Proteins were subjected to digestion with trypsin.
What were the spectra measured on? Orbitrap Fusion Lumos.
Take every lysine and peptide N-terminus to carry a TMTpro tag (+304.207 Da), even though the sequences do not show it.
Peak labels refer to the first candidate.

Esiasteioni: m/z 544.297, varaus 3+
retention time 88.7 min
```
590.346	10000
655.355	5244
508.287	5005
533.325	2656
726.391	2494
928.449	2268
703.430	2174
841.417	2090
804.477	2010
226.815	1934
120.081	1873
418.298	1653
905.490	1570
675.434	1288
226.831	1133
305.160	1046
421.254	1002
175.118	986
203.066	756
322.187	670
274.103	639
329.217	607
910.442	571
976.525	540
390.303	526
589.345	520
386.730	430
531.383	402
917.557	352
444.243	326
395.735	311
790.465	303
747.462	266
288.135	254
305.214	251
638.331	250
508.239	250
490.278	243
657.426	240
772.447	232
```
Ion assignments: Imm-F 120.081; y1 175.118; internal-SD 203.066; internal-SDA 274.103; y2-NH3 305.160; whole tag 305.214; y2 322.187; a1 390.303; b1 418.298; y3 421.254; y4-H2O 490.278; y4 508.287; b2 533.325; b3 590.346; y5-NH3 638.331; y5 655.355; a4 675.434; b4 703.430; y6 726.391; b5-H2O 772.447; b5 790.465; y7 841.417; b6 905.490; y8-H2O 910.442; y8 928.449; b7 976.525
Rank 1: LDGLSDAFSVFR (99%)
Chemical formula: C68[13C]7H116N16[15N]2O22
Calculated monoisotopic mass: 1629.8687 Da
Intensity explained: 84%
Bonds covered: 11 of 11
Measured neutral mass: 1629.869 Da